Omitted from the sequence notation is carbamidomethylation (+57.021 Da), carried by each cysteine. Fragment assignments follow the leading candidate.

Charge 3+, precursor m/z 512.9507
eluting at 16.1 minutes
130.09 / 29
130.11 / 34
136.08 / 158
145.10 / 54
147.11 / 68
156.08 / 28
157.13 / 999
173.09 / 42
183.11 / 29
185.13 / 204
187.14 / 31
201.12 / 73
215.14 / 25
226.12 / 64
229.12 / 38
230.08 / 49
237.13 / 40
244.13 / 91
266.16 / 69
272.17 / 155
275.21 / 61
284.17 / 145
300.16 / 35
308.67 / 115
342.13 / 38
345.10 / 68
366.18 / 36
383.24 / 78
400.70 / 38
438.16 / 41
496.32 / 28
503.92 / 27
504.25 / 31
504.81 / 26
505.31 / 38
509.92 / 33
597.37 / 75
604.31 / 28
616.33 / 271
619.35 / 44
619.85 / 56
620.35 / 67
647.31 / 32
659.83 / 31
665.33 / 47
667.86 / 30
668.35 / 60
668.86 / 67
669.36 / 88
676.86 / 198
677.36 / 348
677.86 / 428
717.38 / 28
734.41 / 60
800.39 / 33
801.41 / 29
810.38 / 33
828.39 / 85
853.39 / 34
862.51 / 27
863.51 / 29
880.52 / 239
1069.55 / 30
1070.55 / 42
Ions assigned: y1 +K at 147.11 | y2 +H at 284.17 | y3 +V at 383.24 | y4 +I at 496.32 | y5 +T at 597.37 | y8 +PSV at 880.52 | y9++ +K at 504.81 | y11++ +ND at 619.35 | y12++ +D at 676.86 | b2 +AI at 185.13 | b3 +D at 300.16 | y1-NH3 at 130.09 | y2-H2O at 266.16 | y8-H2O at 862.51 | y12-H2O++ at 667.86 | y12-NH3++ at 668.35 | a2 at 157.13 | internal-VT-H2O at 183.11 | internal-TI-CO at 187.14 | internal-VT at 201.12 | internal-TI at 215.14 | internal-ID at 229.12 | internal-DN at 230.08 | internal-VH at 237.13 | internal-DK at 244.13 | internal-DND at 345.10 | y11++ iso1 at 619.85 | y11++ iso2 at 620.35 | y12-NH3++ iso1 at 668.86 | y12-NH3++ iso2 at 669.36 | y8-H2O iso1 at 863.51
First choice: AIDNDKPSVTIVHK
P(correct): 0.99
Modifications: none
Chemical formula: C67H113N19O22
Error: -0.3 ppm
Share of listed intensity explained: 55%
Neutral mass: 1535.830 Da
Termini: one end was not made by the enzyme
Residues the ladder does not order: A1-I2, N4-D5, P7-V9

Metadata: Digestion: trypsin. Tandem mass spectra were obtained on Orbitrap Fusion by means of HCD fragmentation.